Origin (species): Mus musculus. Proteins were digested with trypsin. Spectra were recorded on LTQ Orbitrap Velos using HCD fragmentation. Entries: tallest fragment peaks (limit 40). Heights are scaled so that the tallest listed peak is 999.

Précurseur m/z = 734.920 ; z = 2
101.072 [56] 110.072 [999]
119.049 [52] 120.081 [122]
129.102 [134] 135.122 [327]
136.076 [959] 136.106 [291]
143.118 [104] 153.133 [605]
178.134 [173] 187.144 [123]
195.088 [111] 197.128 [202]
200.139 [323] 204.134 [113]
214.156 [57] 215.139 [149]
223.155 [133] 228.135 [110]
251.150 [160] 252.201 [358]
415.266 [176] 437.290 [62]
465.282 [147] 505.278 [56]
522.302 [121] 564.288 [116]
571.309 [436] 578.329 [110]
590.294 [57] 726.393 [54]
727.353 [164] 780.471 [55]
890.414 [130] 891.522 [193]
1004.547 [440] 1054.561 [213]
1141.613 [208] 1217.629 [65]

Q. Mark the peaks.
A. 153.133 (y1 +K(+6.02)), 252.201 (y2 +V), 415.266 (y3 +Y), 578.329 (y4 +Y), 1004.547 (y8), 1141.613 (y9 +H), 571.309 (y9^2+), 215.139 (b2 +LT), 465.282 (b4 +LH), 522.302 (b5 +G), 1054.561 (b9), 1217.629 (b10 +Y), 135.122 (y1-18), 136.106 (y1-17), 197.128 (b2-18), 187.144 (a2), 437.290 (a4), 726.393 (p-17^2+), 195.088 (internal-HG), 223.155 (internal-LH-28), 251.150 (internal-LH), 101.072 (imm(Q)), 110.072 (imm(H)), 136.076 (imm(Y))

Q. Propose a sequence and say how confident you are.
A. {"LTLHGLQQYYVK(+6.02)": 0.99}

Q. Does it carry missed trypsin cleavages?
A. Missed sites: 0.

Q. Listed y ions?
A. y1, y2, y3, y4, y8 and y9.

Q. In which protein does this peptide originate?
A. ATP-dependent RNA helicase DDX39A (Ddx39a, Q8VDW0), residues 256 to 267 (not unique: other genes encoding it, 1).

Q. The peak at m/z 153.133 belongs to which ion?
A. m/z 153.133 is identified as y1, representing the last residue (K), charge 1+.